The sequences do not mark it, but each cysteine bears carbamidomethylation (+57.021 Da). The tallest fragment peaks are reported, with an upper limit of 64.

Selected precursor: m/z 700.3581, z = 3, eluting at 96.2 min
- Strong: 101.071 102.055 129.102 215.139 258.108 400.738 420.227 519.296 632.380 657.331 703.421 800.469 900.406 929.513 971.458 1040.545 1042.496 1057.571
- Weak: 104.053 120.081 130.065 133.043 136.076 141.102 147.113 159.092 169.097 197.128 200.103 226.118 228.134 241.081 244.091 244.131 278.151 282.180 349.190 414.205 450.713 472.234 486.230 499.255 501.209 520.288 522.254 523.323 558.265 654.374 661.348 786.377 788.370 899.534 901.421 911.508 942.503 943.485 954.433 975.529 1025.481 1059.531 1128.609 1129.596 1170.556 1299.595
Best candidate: DKAGWVENAAQEPALVAAMK (confidence 0.99)
Molecular formula: C92H147N25O29S | Precursor mass error: +0.4 ppm | Bond coverage: 16 of 19 | Observed mass: 2098.052 Da | Residues whose order the peaks leave open: D1-K2, A3-W5
Peak identities:
y1: 147.113
y2: 278.151
y3: 349.190
y4: 420.227
y5: 519.296
y6: 632.380
y7: 703.421
y8: 800.469
y8²⁺: 400.738
y9: 929.513
y10: 1057.571
y11: 1128.609
b2: 244.131
b5: 558.265
b6: 657.331
b7: 786.377
b8²⁺: 450.713
b9: 971.458
b9²⁺: 486.230
b10: 1042.496
b11: 1170.556
b12: 1299.595
y1-H2O: 129.102
y9-H2O: 911.508
y10-NH3: 1040.545
y10-H2O²⁺: 520.288
b2-H2O: 226.118
b9-NH3: 954.433
int. PA-CO: 141.102
int. PA: 169.097
int. AQ: 200.103
int. EN: 244.091
int. QE: 258.108
int. PAL: 282.180
int. PALVAA: 523.323
Imm-Q: 101.071
Imm-E: 102.055
Imm-M: 104.053
Imm-W: 159.092

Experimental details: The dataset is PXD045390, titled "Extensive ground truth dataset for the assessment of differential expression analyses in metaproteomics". The digesting enzyme was trypsin. Recorded with HCD fragmentation (instrument: Orbitrap Exploris 480).